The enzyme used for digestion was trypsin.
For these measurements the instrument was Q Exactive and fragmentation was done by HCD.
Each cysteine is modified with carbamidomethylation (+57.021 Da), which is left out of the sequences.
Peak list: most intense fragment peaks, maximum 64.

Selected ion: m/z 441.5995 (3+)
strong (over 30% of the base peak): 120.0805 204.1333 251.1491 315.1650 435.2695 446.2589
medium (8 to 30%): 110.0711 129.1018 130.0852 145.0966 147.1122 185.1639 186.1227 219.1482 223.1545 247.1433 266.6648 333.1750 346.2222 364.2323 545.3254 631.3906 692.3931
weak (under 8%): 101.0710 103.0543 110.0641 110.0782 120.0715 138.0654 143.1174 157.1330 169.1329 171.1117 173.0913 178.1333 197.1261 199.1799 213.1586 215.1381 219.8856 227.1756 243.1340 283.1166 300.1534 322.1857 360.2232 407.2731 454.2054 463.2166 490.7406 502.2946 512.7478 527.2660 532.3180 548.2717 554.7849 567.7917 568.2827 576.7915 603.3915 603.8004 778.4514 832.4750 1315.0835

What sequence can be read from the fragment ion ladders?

The precursor m/z of 441.5995 at charge 3+ translates to a neutral mass of 1321.777 Da.

Beginning at water plus a proton (19.018), read the y ions from the C-terminus:
y1 147.1122: +128.0944 = K
y2 204.1333: +57.0211 = G
y3 333.1750: +129.0417 = E
y4 446.2589: +113.0839 = L/I
y5 545.3254: +99.0665 = V
y6 692.3931: +147.0677 = F
Delta mass, final y ion to intact peptide (MH+): 630.39 = a gap, left open

b series, N-terminal end first, starting from the mass of a proton (1.007):
b2 251.1491: +250.1418 = a gap that could be H + L/I
b3 364.2323: +113.0832 = L/I
b4 435.2695: +71.0372 = A
b5 532.3180: +97.0485 = P
b6 631.3906: +99.0726 = V
b7 778.4514: +147.0608 = F

What the steps support is [250.1418 Da]LAPVFVLEGK; they leave the rest open. Read L as L or I.

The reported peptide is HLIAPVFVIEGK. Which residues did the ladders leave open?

- HL: calculated 250.143, observed 250.1418
Total: 1321.776 Da calculated, 1321.777 Da from the precursor.

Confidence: almost certain
Peaks accounted for: 120.0805 = imm(F), 435.2695 = b4, 204.1333 = y2, 251.1491 = b2, 446.2589 = y4, 315.1650 = y3-H2O, 110.0711 = imm(H), 333.1750 = y3, 219.1482 = internal-VF-CO, 223.1545 = a2, 129.1018 = y1-H2O, 692.3931 = y6, 545.3254 = y5, 364.2323 = b3, 247.1433 = internal-VF, 346.2222 = b3-H2O, 631.3906 = b6, 147.1122 = y1, 186.1227 = y2-H2O, 130.0852 = y1-NH3, 266.6648 = b5^2, 185.1639 = internal-VI-CO, 215.1381 = internal-IE-CO, 243.1340 = internal-IE, 169.1329 = internal-PV-CO, 778.4514 = b7, 199.1799 = internal-LI-CO, 300.1534 = internal-IEG, 532.3180 = b5, 603.3915 = a6, 407.2731 = a4, 197.1261 = internal-PV, 213.1586 = internal-VI, 227.1756 = internal-LI